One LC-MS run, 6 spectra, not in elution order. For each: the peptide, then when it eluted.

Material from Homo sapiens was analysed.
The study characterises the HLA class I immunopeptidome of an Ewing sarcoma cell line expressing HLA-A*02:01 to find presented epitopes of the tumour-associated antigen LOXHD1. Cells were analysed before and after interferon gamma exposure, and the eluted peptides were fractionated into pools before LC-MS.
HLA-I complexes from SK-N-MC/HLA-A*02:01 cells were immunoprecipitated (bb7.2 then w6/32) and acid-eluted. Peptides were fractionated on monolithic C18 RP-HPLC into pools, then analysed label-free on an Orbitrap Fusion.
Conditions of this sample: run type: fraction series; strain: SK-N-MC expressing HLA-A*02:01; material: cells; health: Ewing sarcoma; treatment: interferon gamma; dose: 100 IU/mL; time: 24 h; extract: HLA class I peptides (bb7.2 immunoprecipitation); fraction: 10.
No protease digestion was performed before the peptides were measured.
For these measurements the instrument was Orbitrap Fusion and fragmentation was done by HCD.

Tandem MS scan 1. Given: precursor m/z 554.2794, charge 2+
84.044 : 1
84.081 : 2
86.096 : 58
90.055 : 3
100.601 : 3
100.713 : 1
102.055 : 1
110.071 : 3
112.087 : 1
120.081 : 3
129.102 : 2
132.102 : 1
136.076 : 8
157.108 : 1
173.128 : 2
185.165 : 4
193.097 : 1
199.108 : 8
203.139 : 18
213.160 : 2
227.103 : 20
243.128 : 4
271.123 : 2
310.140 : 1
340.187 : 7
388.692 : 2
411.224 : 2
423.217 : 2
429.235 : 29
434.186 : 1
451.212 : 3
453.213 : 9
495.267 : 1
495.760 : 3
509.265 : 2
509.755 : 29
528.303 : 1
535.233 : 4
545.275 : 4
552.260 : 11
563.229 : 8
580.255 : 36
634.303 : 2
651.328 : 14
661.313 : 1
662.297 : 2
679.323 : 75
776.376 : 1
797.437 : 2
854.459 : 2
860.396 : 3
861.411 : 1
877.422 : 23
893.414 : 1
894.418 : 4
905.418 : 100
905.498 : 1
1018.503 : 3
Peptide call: RMYEVPELA
Match confidence: very high
Assigned peaks:
mz,ion
905.42,b7
679.32,b5
86.10,imm(L/I)
580.26,b4
429.24,y4
509.76,b8++
877.42,a7
227.10,internal PE
203.14,y2
651.33,a5
552.26,a4
453.21,b7++
199.11,internal PE-CO
563.23,b4-NH3
136.08,imm(Y)
340.19,internal PEL
545.28,precursor-H2O++
1018.50,b8
90.06,y1
451.21,b3
411.22,y4-H2O
388.69,b6++
271.12,b2-NH3
662.30,b5-NH3
423.22,a3
776.38,b6
528.30,y5
102.06,imm(E)
434.19,b3-NH3
84.04,imm(E-H2O)
661.31,b5-H2O
112.09,imm(R-NH3)
Elution time: 63.1 minutes

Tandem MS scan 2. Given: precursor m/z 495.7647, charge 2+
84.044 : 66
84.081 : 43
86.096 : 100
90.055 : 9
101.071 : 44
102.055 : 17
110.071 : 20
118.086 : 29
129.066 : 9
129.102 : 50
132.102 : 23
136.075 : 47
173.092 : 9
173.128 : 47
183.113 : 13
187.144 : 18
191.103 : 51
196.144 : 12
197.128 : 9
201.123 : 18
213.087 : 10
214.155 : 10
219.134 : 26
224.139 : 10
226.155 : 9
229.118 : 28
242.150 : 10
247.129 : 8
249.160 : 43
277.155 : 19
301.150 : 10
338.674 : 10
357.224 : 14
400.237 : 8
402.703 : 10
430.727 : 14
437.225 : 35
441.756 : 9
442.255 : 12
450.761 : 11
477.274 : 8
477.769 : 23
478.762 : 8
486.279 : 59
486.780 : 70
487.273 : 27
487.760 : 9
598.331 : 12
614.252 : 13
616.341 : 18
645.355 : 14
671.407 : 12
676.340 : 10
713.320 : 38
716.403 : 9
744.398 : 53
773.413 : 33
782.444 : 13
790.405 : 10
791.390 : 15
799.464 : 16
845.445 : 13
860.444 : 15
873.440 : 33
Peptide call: SLRTGTQEV
Match confidence: very high
Assigned peaks:
mz,ion
86.10,imm(L/I)
84.04,imm(E-H2O)
744.40,b7
173.13,a2
101.07,imm(Q)
437.23,b8++
873.44,b8
118.09,y1
229.12,y2-H2O
616.34,b6
201.12,b2
102.06,imm(E)
357.22,b3
183.11,b2-H2O
845.45,a8
598.33,b6-H2O
790.41,y7
716.40,a7
247.13,y2
Elution time: 28.0 minutes

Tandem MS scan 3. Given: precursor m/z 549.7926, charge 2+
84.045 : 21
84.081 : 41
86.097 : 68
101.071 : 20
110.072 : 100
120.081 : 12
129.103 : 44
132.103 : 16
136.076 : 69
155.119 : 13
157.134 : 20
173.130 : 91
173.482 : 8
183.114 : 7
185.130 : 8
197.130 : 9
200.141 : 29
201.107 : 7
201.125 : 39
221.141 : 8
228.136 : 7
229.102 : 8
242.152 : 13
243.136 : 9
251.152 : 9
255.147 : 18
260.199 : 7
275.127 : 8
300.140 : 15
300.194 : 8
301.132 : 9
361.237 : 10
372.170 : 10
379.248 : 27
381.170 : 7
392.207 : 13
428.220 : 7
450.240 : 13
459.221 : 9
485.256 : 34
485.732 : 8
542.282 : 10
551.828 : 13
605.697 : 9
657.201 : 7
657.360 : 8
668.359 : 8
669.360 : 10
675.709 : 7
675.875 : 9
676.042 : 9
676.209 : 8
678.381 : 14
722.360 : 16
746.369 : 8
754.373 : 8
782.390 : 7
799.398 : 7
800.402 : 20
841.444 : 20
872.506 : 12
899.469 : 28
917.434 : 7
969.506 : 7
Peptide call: TVVMYLHHV
Match confidence: very high
Assigned peaks:
mz,ion
110.07,imm(H)
173.13,a2
136.08,imm(Y)
86.10,imm(L/I)
201.13,b2
255.15,y2
392.21,y3
300.19,b3
668.36,y5
183.11,b2-H2O
799.40,y6
Elution time: 47.7 minutes

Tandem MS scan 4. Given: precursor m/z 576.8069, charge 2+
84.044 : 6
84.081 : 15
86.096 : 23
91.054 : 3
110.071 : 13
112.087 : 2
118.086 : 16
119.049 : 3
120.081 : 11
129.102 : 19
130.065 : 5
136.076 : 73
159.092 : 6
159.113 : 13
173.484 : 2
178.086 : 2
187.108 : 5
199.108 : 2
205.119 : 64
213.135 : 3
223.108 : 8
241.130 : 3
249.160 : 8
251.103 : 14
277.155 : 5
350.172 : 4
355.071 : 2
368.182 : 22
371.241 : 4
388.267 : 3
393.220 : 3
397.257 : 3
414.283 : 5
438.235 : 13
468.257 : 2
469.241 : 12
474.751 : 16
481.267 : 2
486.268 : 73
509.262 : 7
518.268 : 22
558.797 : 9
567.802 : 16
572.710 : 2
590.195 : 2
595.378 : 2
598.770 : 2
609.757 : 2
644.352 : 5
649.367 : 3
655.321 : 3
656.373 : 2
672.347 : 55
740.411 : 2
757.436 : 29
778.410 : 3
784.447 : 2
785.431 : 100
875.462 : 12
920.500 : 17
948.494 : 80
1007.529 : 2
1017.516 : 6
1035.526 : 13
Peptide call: RTLDWIYSV
Match confidence: very high
Assigned peaks:
mz,ion
785.43,b6
948.49,b7
486.27,b4
136.08,imm(Y)
205.12,y2
672.35,b5
757.44,a6
86.10,imm(L/I)
368.18,y3
518.27,b8++
920.50,a7
118.09,y1
474.75,b7++
567.80,precursor-H2O++
251.10,internal YS
1035.53,b8
469.24,b4-NH3
223.11,internal YS-CO
249.16,internal IY-CO
509.26,b8-H2O++
1017.52,b8-H2O
159.09,imm(W)
187.11,y2-H2O
277.16,internal IY
644.35,a5
350.17,y3-H2O
371.24,b3
241.13,b2-NH3
393.22,b6++
655.32,b5-NH3
112.09,imm(R-NH3)
481.27,y4
468.26,b4-H2O
1007.53,a8
Elution time: 83.6 minutes

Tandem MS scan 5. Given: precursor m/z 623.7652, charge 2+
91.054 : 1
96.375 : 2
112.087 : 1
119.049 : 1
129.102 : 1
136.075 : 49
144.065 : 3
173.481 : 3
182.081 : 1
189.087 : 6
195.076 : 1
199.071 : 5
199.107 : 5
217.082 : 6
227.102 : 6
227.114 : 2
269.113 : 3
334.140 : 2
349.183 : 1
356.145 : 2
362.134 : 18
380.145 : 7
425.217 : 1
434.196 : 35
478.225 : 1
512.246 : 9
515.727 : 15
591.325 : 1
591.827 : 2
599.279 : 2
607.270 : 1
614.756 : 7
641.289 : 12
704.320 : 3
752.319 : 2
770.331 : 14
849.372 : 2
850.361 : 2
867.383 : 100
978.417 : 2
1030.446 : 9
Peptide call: DTYPEESRSY
Match confidence: very high
Assigned peaks:
mz,ion
867.38,y7
136.08,imm(Y)
434.20,y7++
362.13,b3-H2O
515.73,y8++
770.33,y6
641.29,y5
512.25,y4
1030.45,y8
380.15,b3
614.76,precursor-H2O++
217.08,b2
189.09,a2
227.10,internal PE
199.07,b2-H2O
199.11,internal PE-CO
269.11,y2
752.32,y6-H2O
849.37,y7-H2O
356.15,internal PEE
599.28,internal PEESR
978.42,b8
850.36,y7-NH3
182.08,y1
425.22,y3
112.09,imm(R-NH3)
Elution time: 35.3 minutes

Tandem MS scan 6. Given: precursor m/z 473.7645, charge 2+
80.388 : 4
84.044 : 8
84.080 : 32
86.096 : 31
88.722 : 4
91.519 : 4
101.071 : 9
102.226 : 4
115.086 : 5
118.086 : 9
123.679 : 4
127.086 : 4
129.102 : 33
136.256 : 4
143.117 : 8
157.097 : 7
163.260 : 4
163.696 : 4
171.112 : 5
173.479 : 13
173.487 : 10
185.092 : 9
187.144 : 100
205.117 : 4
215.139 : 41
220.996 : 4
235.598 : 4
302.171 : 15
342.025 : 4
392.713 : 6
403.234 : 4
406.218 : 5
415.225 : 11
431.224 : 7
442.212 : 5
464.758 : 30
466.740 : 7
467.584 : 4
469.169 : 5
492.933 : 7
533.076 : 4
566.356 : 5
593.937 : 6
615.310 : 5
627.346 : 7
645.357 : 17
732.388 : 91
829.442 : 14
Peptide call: TLSKTNPSV
Match confidence: very high
Assigned peaks:
mz,ion
187.14,a2
732.39,y7
215.14,b2
84.08,imm(K-NH3)
86.10,imm(L/I)
464.76,precursor-H2O++
645.36,b6
302.17,b3
829.44,b8
415.23,b8++
118.09,y1
185.09,internal PS
627.35,b6-H2O
157.10,internal PS-CO
431.22,internal SKTN
406.22,b8-H2O++
205.12,y2
Elution time: 26.4 minutes